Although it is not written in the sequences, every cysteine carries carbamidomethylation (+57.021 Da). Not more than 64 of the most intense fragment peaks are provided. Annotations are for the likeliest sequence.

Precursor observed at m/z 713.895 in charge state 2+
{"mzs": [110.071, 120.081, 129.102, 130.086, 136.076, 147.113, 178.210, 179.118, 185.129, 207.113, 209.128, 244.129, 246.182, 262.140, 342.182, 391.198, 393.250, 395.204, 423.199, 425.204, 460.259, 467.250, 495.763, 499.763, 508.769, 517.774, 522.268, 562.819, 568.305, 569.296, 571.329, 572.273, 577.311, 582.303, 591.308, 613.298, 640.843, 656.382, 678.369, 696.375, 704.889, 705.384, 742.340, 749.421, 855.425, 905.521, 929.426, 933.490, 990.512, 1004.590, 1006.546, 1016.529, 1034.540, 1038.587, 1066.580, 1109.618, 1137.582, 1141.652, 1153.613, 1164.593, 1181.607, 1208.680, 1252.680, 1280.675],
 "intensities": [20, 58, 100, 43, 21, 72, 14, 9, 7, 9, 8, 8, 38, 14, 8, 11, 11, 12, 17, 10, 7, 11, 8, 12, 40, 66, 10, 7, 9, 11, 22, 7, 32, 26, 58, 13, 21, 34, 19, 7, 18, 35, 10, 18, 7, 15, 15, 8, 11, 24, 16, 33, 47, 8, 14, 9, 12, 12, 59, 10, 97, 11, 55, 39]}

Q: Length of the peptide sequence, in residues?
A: Peptide length = 13 residues.

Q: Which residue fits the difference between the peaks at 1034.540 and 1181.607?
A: The gap is 147.067, which matches phenylalanine (F), residue mass 147.068.

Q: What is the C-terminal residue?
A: K, that is, lysine.

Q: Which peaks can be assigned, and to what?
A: y_1 +K 147.113, y_2 +V 246.182, y_3 +F 393.250, y_7 749.421, y_8 +R 905.521, y_9 +V 1004.590, y_10 +H 1141.652, y_10 2+ 571.329, y_12 2+ +GL 656.382, b_4 423.199, b_5 +V 522.268, b_6 +R 678.369, b_9 +PAS 933.490, b_9 2+ 467.250, b_10 +T 1034.540, b_10 2+ 517.774, b_11 +F 1181.607, b_11 2+ 591.308, b_12 +V 1280.675, b_12 2+ 640.843, y_1-H2O 129.102, y_1-NH3 130.086, y_10-NH3 2+ 562.819, b_10-H2O 1016.529, b_10-H2O 2+ 508.769, b_11-H2O 2+ 582.303, a_4 395.204, a_10 1006.546, a_11 1153.613, a_12 1252.680, precursor-H2O 2+ 704.889, precursor-NH3 2+ 705.384, imm H 110.071, imm F 120.081

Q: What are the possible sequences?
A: N(deam)GLHVRPASTFVK
Est. probability: 0.99

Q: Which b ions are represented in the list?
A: b4, b5, b6, b9, b10, b11 and b12.